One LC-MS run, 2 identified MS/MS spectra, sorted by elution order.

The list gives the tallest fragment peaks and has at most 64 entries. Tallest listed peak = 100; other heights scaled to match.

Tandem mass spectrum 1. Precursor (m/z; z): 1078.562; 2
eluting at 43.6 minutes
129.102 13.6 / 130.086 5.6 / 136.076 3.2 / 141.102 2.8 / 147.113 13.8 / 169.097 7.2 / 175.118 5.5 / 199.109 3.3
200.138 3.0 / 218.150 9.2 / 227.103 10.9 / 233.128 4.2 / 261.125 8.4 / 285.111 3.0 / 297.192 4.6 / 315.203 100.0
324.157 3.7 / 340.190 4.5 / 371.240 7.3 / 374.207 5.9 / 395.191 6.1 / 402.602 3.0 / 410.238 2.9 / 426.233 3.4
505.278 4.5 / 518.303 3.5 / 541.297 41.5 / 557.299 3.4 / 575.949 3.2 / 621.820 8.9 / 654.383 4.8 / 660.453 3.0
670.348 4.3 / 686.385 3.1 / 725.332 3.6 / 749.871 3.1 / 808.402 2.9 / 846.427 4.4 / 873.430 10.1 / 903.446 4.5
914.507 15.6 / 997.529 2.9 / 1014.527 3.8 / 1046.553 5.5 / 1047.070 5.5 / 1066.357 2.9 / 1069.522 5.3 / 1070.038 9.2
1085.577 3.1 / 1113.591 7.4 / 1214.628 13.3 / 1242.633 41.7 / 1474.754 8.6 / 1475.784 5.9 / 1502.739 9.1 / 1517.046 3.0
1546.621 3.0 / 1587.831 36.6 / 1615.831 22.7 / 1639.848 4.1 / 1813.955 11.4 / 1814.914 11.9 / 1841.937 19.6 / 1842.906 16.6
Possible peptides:
1. LTRFPAC(+57.02)GPLEPYLPEPAK	99%
Residues the ladder does not order: L1-R3, P5-C7, P9-L10, P15-E16
Identified fragments:
129.102 13.6 [y1-H2O] / 130.086 5.6 [y1-NH3] / 136.076 3.2 [immonium Y] / 141.102 2.8 [int(PA-CO)] / 147.113 13.8 [y1] / 169.097 7.2 [int(PA)] / 175.118 5.5 [none] / 199.109 3.3 [int(EP-CO)]
200.138 3.0 [y2-H2O] / 218.150 9.2 [y2] / 227.103 10.9 [int(EP)] / 233.128 4.2 [int(PY-CO)] / 261.125 8.4 [int(PY)] / 285.111 3.0 [none] / 297.192 4.6 [y3-H2O] / 315.203 100.0 [y3]
324.157 3.7 [int(PEP)] / 340.190 4.5 [int(PLE)] / 371.240 7.3 [b3] / 374.207 5.9 [int(PYL)] / 395.191 6.1 [int(PEPA)] / 402.602 3.0 [none] / 410.238 2.9 [none] / 426.233 3.4 [y4-H2O]
505.278 4.5 [none] / 518.303 3.5 [b4] / 541.297 41.5 [y5] / 557.299 3.4 [b10^2] / 575.949 3.2 [none] / 621.820 8.9 [b11^2] / 654.383 4.8 [y6] / 660.453 3.0 [none]
670.348 4.3 [b12^2] / 686.385 3.1 [none] / 725.332 3.6 [none] / 749.871 3.1 [none] / 808.402 2.9 [none] / 846.427 4.4 [b7] / 873.430 10.1 [none] / 903.446 4.5 [b8]
914.507 15.6 [y8] / 997.529 2.9 [none] / 1014.527 3.8 [none] / 1046.553 5.5 [none] / 1047.070 5.5 [none] / 1066.357 2.9 [none] / 1069.522 5.3 [none] / 1070.038 9.2 [p-NH3^2]
1085.577 3.1 [none] / 1113.591 7.4 [b10] / 1214.628 13.3 [a11] / 1242.633 41.7 [b11] / 1474.754 8.6 [a13] / 1475.784 5.9 [none] / 1502.739 9.1 [b13] / 1517.046 3.0 [none]
1546.621 3.0 [none] / 1587.831 36.6 [a14] / 1615.831 22.7 [b14] / 1639.848 4.1 [none] / 1813.955 11.4 [none] / 1814.914 11.9 [none] / 1841.937 19.6 [b16] / 1842.906 16.6 [none]

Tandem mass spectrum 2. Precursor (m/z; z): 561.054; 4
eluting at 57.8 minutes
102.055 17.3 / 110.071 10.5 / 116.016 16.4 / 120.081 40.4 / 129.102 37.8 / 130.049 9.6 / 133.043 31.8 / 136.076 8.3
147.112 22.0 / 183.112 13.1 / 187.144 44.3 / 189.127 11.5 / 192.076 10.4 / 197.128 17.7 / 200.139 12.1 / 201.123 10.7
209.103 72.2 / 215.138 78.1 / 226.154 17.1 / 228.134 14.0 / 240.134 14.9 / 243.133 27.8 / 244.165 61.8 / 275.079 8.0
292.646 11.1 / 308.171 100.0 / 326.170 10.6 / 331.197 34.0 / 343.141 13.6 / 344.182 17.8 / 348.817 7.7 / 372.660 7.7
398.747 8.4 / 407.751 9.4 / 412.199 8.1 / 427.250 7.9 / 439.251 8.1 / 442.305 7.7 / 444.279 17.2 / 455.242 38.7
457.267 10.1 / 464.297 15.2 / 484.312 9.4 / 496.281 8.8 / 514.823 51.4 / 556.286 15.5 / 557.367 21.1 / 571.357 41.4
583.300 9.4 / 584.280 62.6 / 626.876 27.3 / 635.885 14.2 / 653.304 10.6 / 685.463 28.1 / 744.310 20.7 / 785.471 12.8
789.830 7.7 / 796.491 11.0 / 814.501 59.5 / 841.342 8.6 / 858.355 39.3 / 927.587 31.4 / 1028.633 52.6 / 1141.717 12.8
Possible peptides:
1. AHVFEC(+57.02)NLEITIEKILSPK	99%
Residues the ladder does not order: A1-H2
Identified fragments:
102.055 17.3 [immonium E] / 110.071 10.5 [immonium H] / 116.016 16.4 [none] / 120.081 40.4 [immonium F] / 129.102 37.8 [y1-H2O] / 130.049 9.6 [none] / 133.043 31.8 [immonium C(cam)] / 136.076 8.3 [none]
147.112 22.0 [y1] / 183.112 13.1 [int(LS-H2O)] / 187.144 44.3 [int(IT-CO)] / 189.127 11.5 [none] / 192.076 10.4 [none] / 197.128 17.7 [int(IT-H2O)] / 200.139 12.1 [int(NL-CO)] / 201.123 10.7 [int(LS)]
209.103 72.2 [b2] / 215.138 78.1 [int(IT)] / 226.154 17.1 [y2-H2O] / 228.134 14.0 [int(NL)] / 240.134 14.9 [none] / 243.133 27.8 [int(LE)] / 244.165 61.8 [y2] / 275.079 8.0 [int(C(+57.02)N)]
292.646 11.1 [b5^2] / 308.171 100.0 [b3] / 326.170 10.6 [int(EIT-H2O)] / 331.197 34.0 [y3] / 343.141 13.6 [none] / 344.182 17.8 [int(EIT)] / 348.817 7.7 [none] / 372.660 7.7 [b6^2]
398.747 8.4 [y7-H2O^2] / 407.751 9.4 [y7^2] / 412.199 8.1 [none] / 427.250 7.9 [y4-NH3] / 439.251 8.1 [none] / 442.305 7.7 [int(KILS)] / 444.279 17.2 [y4] / 455.242 38.7 [b4]
457.267 10.1 [int(LEIT)] / 464.297 15.2 [y8^2] / 484.312 9.4 [int(IEKI)] / 496.281 8.8 [none] / 514.823 51.4 [y9^2] / 556.286 15.5 [a5] / 557.367 21.1 [y5] / 571.357 41.4 [y10^2]
583.300 9.4 [none] / 584.280 62.6 [b5] / 626.876 27.3 [y11-H2O^2] / 635.885 14.2 [y11^2] / 653.304 10.6 [none] / 685.463 28.1 [y6] / 744.310 20.7 [b6] / 785.471 12.8 [none]
789.830 7.7 [none] / 796.491 11.0 [y7-H2O] / 814.501 59.5 [y7] / 841.342 8.6 [none] / 858.355 39.3 [b7] / 927.587 31.4 [y8] / 1028.633 52.6 [y9] / 1141.717 12.8 [y10]

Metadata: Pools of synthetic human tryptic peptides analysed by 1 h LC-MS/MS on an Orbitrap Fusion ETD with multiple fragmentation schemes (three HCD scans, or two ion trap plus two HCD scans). Sample conditions: run type: standard. Precursors were fragmented using HCD. Sample: chemically synthesised peptides.